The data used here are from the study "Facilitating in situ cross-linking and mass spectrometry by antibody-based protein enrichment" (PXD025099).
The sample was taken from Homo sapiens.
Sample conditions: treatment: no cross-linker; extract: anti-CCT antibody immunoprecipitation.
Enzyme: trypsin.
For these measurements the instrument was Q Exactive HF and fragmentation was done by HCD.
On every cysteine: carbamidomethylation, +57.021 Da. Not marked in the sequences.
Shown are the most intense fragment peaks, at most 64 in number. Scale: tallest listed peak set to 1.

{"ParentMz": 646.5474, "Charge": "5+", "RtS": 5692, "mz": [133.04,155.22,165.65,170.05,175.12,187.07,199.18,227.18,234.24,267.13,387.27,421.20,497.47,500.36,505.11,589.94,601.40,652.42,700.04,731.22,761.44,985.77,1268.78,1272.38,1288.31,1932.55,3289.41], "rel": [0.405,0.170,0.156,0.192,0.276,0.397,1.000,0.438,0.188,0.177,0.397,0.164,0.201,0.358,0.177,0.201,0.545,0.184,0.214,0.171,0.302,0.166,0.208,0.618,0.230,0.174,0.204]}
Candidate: LIEEVM[Oxidation]IGEDKLIHFSGVALGEACTIVLR, probability 90%
Calculated monoisotopic mass: 3227.6934 Da | Backbone bonds with an ion: 7 of 28 | From protein: T-complex protein 1 subunit beta (CCT2, P78371) | Organism: Homo sapiens | Measured neutral mass: 3227.701 Da | Order not shown by the fragments: E3-A19, L20-A23, V27-L28
Peak annotations: 133.04 [C(cam) immonium], 175.12 [y1], 187.07 [int. GE], 199.18 [a2], 227.18 [b2], 387.27 [y3], 500.36 [y4], 601.40 [y5], 700.04 [b19+++], 761.44 [y6]